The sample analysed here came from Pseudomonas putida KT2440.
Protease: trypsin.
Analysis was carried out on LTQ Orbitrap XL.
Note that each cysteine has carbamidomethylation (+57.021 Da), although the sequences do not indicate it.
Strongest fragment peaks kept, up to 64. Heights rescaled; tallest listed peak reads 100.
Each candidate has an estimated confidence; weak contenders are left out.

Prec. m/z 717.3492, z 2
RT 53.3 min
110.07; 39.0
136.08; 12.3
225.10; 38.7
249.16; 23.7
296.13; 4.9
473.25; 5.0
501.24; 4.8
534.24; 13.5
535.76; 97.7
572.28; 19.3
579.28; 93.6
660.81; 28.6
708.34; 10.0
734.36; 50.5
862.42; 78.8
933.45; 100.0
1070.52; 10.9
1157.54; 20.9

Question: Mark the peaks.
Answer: 534.24 (y4), 734.36 (y6 +SL), 862.42 (y7 +Q), 933.45 (y8 +A), 1070.52 (y9 +H), 535.76 (y9²⁺), 1157.54 (y10 +S), 579.28 (y10²⁺), 660.81 (y11²⁺ +Y), 501.24 (b4), 572.28 (b5 +A), 249.16 (a2), 473.25 (a4), 708.34 (parent-H2O²⁺), 225.10 (internal SH), 296.13 (internal SHA), 110.07 (imm(H)), 136.08 (imm(Y))

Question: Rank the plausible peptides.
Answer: IYSHAQSLAQCR
Estimated confidence: 99%

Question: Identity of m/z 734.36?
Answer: Peak m/z 734.36 -> y6: the last 6 residues (SLAQCR), charge 1+.

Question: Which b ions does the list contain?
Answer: b4 and b5.

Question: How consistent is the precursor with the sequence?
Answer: theoretical_mz=717.3513; error=-3.0 ppm.

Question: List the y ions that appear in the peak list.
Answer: y4, y6, y7, y8, y9, y10 and y11.